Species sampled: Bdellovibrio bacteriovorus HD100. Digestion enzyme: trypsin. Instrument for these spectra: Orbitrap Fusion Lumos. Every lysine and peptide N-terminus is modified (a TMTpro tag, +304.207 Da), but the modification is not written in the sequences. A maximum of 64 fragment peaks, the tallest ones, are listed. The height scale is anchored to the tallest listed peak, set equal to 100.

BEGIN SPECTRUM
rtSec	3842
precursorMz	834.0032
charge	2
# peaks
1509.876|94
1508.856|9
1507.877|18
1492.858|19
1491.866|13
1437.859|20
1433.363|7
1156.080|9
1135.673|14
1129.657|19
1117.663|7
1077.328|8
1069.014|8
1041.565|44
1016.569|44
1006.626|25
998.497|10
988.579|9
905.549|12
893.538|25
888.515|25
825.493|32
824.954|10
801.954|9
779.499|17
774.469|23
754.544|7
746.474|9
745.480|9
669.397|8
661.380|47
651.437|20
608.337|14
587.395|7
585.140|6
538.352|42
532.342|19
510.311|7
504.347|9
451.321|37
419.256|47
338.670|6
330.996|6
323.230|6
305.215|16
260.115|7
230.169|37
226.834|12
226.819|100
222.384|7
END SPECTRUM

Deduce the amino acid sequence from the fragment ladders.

Precursor neutral mass is 1665.992 Da (m/z 834.0032, charge state 2+).

In the y series, reading runs from the C-terminus and begins at water plus a proton (19.018):
y1 451.321: +432.303 = K(+304.21)
y2 538.352: +87.031 = S
y3 651.437: +113.085 = L/I
y4 779.499: +128.062 = Q
y5 893.538: +114.039 = N
y6 1006.626: +113.088 = L/I
y7 1135.673: +129.047 = E
Delta (MH+ - last y): 531.33 = a gap consistent with A + R, or L/I + N, or Q + V, after taking off the terminal +304.21

Reading from the N-terminal end, the b series starts at a proton (1.007):
b1 419.256: +418.249 = N with the terminal +304.21
b2 532.342: +113.086 = L/I
b3 661.380: +129.038 = E
b4 774.469: +113.089 = L/I
b5 888.515: +114.046 = N
b6 1016.569: +128.054 = Q
b7 1129.657: +113.088 = L/I
From the final b ion to the whole peptide (MH+ minus water): 519.33 = a gap consistent with K(+304.21) + S

The match is the peptide NIELNQLSK. Its calculated mass is 1665.991 Da. The ladders do not distinguish L from I.

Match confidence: secure
Fragment ions:
* 305.215 = cleaved tag
* 419.256 = b1
* 451.321 = y1
* 504.347 = a2
* 532.342 = b2
* 538.352 = y2
* 651.437 = y3
* 661.380 = b3
* 746.474 = a4
* 774.469 = b4
* 779.499 = y4
* 825.493 = precursor-NH3++
* 888.515 = b5
* 893.538 = y5
* 988.579 = a6
* 1006.626 = y6
* 1016.569 = b6
* 1117.663 = y7-H2O
* 1129.657 = b7
* 1135.673 = y7